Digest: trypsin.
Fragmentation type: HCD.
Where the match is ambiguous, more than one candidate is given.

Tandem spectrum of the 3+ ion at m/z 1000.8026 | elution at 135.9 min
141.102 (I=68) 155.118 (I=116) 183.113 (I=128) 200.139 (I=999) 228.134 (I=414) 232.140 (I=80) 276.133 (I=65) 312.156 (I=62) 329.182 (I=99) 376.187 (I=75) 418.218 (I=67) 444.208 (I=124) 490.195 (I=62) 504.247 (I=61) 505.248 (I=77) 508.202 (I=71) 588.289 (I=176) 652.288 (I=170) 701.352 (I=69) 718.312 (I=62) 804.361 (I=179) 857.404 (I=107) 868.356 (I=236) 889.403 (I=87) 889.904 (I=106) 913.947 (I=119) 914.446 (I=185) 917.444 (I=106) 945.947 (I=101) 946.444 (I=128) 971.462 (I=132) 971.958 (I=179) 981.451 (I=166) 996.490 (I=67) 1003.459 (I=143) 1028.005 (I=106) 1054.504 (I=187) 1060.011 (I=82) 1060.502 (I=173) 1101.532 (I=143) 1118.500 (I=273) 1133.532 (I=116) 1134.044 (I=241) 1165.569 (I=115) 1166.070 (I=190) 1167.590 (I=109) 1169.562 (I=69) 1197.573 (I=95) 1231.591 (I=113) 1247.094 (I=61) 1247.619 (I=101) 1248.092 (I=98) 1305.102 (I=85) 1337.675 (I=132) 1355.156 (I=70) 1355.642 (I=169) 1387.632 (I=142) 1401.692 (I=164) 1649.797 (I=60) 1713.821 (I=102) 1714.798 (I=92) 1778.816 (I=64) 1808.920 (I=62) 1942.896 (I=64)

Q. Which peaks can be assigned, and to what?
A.
- y(2) +GR, 232.140
- y(3) +W, 418.218
- y(4) +S, 505.248
- y(5) +M(+15.99), 652.288
- y(7) +TD, 868.356
- y(8) +I, 981.451
- y(9) +H, 1118.500
- y(10) +L, 1231.591
- y(12) +GL, 1401.692
- y(12)^2, 701.352
- y(16)^2, 889.403
- y(17)^2 +L, 945.947
- y(18)^2 +D, 1003.459
- y(19)^2 +I, 1060.011
- y(20)^2 +F, 1133.532
- y(22)^2 +GA, 1197.573
- b(2) +NI, 228.134
- b(3) +T, 329.182
- b(4) +D, 444.208
- y(5)-64, 588.289
- y(7)-64, 804.361
- y(8)-64, 917.444
- y(9)-64, 1054.504
- y(10)-64, 1167.590
- y(16)-64^2, 857.404
- y(17)-64^2, 913.947
- y(18)-64^2, 971.462
- y(19)-64^2, 1028.005
- y(20)-64^2, 1101.532
- y(22)-64^2, 1165.569
- b(3)-17, 312.156
- b(7)-17, 718.312
- a(2), 200.139
- GAF internal, 276.133
- FID internal, 376.187
- y(16)^2+i, 889.904
- y(17)-64^2+i, 914.446
- y(17)^2+i, 946.444
- y(18)-64^2+i, 971.958
- y(20)^2+i, 1134.044
- y(22)-64^2+i, 1166.070

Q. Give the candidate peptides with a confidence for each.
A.
1. NITDYGAFIDLGGM(+15.99)DGLLHITDM(+15.99)SWGR	99%

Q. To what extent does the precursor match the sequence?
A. Referenced to the computed m/z of 1000.8004, the error is +2.2 ppm.

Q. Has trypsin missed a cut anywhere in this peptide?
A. No.

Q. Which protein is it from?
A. Small ribosomal subunit protein bS1 (AZI86_17715, A0A150WFZ1, Bdellovibrio bacteriovorus), residues 212 to 238 (other genes whose proteins hold it: 2).